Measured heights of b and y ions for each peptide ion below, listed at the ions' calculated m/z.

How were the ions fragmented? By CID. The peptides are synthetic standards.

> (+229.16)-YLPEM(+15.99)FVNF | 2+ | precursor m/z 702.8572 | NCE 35
pico 280.129 intens. 33 <y2>
pico 379.198 intens. 4 <y3>
pico 393.234 intens. 4 <b1>
pico 506.318 intens. 42 <b2>
pico 526.266 intens. 6 <y4>
pico 603.370 intens. 3 <b3>
pico 673.301 intens. 19 <y5>
pico 732.413 intens. 8 <b4>
pico 879.448 intens. 31 <b5>
pico 899.397 intens. 24 <y7>
pico 1012.481 intens. 3 <y8>
pico 1026.517 intens. 26 <b6>
pico 1125.585 intens. 100 <b7>
pico 1239.628 intens. 1 <b8>

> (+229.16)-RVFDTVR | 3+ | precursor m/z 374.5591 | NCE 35
pico 175.119 intens. 80 <y1>
pico 188.121 intens. 2 <y3^2+>
pico 193.639 intens. 26 <b1^2+>
pico 243.174 intens. 11 <b2^2+>
pico 245.635 intens. 1 <y4^2+>
pico 274.187 intens. 16 <y2>
pico 316.708 intens. 29 <b3^2+>
pico 319.169 intens. 1 <y5^2+>
pico 386.271 intens. 3 <b1>
pico 424.745 intens. 94 <b5^2+>
pico 474.279 intens. 100 <b6^2+>
pico 485.340 intens. 3 <b2>
pico 490.262 intens. 60 <y4>
pico 632.408 intens. 6 <b3>
pico 637.330 intens. 12 <y5>
pico 736.399 intens. 6 <y6>
pico 848.483 intens. 6 <b5>

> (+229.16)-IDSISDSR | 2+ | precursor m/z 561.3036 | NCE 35
pico 175.119 intens. 2 <y1>
pico 262.151 intens. 74 <y2>
pico 343.254 intens. 3 <b1>
pico 458.281 intens. 17 <b2>
pico 545.313 intens. 3 <b3>
pico 658.397 intens. 4 <b4>
pico 664.326 intens. 13 <y6>
pico 745.429 intens. 3 <b5>
pico 779.353 intens. 4 <y7>
pico 860.456 intens. 100 <b6>
pico 947.488 intens. 3 <b7>

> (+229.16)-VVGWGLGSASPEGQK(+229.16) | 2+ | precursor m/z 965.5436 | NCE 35
pico 329.239 intens. 23 <b1>
pico 376.276 intens. 16 <y1>
pico 428.307 intens. 27 <b2>
pico 485.328 intens. 31 <b3>
pico 504.334 intens. 4 <y2>
pico 561.356 intens. 48 <y3>
pico 630.343 intens. 2 <y11^2+>
pico 671.408 intens. 34 <b4>
pico 690.398 intens. 5 <y4>
pico 728.429 intens. 49 <b5>
pico 751.894 intens. 2 <y13^2+>
pico 787.451 intens. 100 <y5>
pico 801.428 intens. 1 <y14^2+>
pico 841.513 intens. 44 <b6>
pico 874.483 intens. 55 <y6>
pico 898.535 intens. 23 <b7>
pico 945.520 intens. 14 <y7>
pico 985.567 intens. 27 <b8>
pico 1032.552 intens. 26 <y8>
pico 1056.604 intens. 28 <b9>
pico 1089.574 intens. 79 <y9>
pico 1143.636 intens. 56 <b10>
pico 1202.658 intens. 21 <y10>
pico 1240.689 intens. 1 <b11>
pico 1259.679 intens. 74 <y11>
pico 1369.731 intens. 27 <b12>
pico 1426.753 intens. 4 <b13>
pico 1445.759 intens. 17 <y12>
pico 1502.780 intens. 47 <y13>
pico 1554.811 intens. 12 <b14>
pico 1601.849 intens. 38 <y14>